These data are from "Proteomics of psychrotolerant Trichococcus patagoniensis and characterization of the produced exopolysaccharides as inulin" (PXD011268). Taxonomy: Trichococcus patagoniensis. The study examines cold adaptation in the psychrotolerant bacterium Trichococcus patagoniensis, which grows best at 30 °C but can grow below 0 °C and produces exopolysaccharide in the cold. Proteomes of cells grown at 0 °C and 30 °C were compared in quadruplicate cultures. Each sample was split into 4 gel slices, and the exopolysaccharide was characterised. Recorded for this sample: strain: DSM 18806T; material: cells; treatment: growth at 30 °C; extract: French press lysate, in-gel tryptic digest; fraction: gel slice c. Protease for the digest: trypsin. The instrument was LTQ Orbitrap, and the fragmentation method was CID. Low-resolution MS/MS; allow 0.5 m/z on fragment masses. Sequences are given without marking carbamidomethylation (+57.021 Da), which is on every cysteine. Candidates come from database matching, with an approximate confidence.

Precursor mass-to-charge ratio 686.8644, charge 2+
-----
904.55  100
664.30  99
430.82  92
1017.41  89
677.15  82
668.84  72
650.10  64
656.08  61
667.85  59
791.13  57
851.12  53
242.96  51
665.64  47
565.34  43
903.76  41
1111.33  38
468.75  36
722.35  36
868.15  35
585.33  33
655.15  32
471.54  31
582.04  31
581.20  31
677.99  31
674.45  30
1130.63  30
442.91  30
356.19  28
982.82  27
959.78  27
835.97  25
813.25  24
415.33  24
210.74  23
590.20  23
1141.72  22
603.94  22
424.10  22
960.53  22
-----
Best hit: NQLLITNADQSR
ID confidence: near certain
Runners-up: n/a
Mods: none
Monoisotopic mass: 1371.7106 Da
Matched intensity: 21%
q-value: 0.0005
Species: Trichococcus patagoniensis
Measured neutral mass: 1371.714 Da
Order not shown by the fragments: N1-Q2, T6-A8, D9-Q10, S11-R12
Matched peaks: 1017.41 y9, 791.13 y7, 242.96 b2, 1111.33 b10, 868.15 b8, 582.04 b5, 1130.63 y10, 356.19 b3